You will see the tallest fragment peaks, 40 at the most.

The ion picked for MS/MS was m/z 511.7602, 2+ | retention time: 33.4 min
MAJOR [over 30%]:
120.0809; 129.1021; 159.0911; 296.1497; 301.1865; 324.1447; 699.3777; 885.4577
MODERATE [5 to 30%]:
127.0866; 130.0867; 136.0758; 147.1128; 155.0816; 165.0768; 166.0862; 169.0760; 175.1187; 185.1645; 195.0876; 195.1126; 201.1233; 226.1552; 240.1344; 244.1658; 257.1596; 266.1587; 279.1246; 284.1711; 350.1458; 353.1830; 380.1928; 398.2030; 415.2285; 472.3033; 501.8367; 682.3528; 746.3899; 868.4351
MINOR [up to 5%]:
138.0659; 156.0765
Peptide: HWGGGINGPK
P(correct): 0.99
Formula: C46H67N15O12; Share of listed intensity explained: 66%; Order taken from the database: G3-I6
Explained peaks: 147.11 = y1; 244.17 = y2; 301.19 = y3; 415.23 = y4; 699.38 = y8; 885.46 = y9; 324.14 = b2; 129.10 = y1-H2O; 130.09 = y1-NH3; 226.16 = y2-H2O; 398.20 = y4-NH3; 682.35 = y8-NH3; 868.44 = y9-NH3; 296.15 = a2; 127.09 = internal GP-CO; 155.08 = internal GP; 159.09 = imm. W

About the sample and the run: The protein sample was treated with trypsin for digestion. Instrument: Q Exactive (fragmentation by HCD).